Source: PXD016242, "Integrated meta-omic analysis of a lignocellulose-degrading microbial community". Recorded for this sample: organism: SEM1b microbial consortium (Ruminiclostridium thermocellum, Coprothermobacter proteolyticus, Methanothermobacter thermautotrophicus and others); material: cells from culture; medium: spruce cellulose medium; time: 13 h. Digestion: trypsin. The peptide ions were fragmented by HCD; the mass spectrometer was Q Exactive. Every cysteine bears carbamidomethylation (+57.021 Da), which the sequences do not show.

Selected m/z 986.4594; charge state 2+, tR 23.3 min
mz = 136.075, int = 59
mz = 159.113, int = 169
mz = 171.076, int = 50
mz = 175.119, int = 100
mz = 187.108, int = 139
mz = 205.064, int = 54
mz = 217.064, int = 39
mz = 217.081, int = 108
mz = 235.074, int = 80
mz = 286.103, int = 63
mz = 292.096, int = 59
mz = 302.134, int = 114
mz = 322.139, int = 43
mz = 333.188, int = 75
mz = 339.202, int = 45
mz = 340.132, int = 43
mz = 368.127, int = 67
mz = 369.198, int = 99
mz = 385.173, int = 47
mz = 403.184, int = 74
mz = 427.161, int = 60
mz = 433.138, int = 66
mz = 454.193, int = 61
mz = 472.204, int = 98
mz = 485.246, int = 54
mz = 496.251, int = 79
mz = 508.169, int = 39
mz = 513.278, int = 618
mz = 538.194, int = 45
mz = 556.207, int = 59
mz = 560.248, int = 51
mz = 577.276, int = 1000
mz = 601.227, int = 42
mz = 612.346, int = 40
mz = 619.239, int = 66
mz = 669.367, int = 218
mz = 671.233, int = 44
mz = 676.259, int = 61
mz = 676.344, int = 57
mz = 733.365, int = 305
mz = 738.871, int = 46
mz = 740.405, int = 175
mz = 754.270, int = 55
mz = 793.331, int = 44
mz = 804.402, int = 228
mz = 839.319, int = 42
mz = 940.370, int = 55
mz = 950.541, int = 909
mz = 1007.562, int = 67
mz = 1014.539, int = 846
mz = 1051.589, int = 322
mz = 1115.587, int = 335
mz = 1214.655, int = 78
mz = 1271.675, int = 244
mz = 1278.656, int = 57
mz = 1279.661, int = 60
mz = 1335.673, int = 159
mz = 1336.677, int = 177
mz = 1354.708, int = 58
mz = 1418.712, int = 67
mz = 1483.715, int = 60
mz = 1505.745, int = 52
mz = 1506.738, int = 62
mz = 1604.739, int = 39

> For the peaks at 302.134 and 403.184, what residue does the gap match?
With a residue mass of 101.048, threonine (T) matches the gap of 101.050.

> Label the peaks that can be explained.
175.119 (y(1)), 333.188 (y(3)), 577.276 (y(5)), 676.344 (y(6)), 733.365 (y(7)), 804.402 (y(8)), 1014.539 (y(10)), 1115.587 (y(11)), 1278.656 (y(12)), 1335.673 (y(13)), 187.108 (b(2)), 302.134 (b(3)), 403.184 (b(4)), 513.278 (y(5)-CH4SO), 560.248 (y(5)-NH3), 612.346 (y(6)-CH4SO), 669.367 (y(7)-CH4SO), 740.405 (y(8)-CH4SO), 950.541 (y(10)-CH4SO), 1051.589 (y(11)-CH4SO), 1214.655 (y(12)-CH4SO), 1271.675 (y(13)-CH4SO), 1418.712 (y(14)-CH4SO), 1505.745 (y(15)-CH4SO), 385.173 (b(4)-H2O), 472.204 (b(5)-H2O), 619.239 (b(6)-H2O), 676.259 (b(7)-H2O), 793.331 (b(8)-CH4SO), 839.319 (b(8)-H2O), 940.370 (b(9)-H2O), 159.113 (a(2)), 205.064 (M[Oxidation]G internal), 217.064 (SM[Oxidation]-H2O internal), 217.081 (DT internal), 235.074 (SM[Oxidation] internal), 292.096 (SM[Oxidation]G internal), 322.139 (GYT internal), 339.202 (PLAG internal), 368.127 (M[Oxidation]GY internal), 136.075 (immonium Y), 1279.661 (y(12)+i), 1336.677 (y(13)+i), 1506.738 (y(15)-CH4SO+i)

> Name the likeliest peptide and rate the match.
SVDTSM[Oxidation]GYTPLAGVPM[Oxidation]GTR (confidence 0.99)

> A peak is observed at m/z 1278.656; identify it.
The ion at m/z 1278.656 is y(12), corresponding to the last 12 residues (YTPLAGVPMGTR), charge 1+.

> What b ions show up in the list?
b2, b3 and b4.

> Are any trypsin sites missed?
The peptide contains none.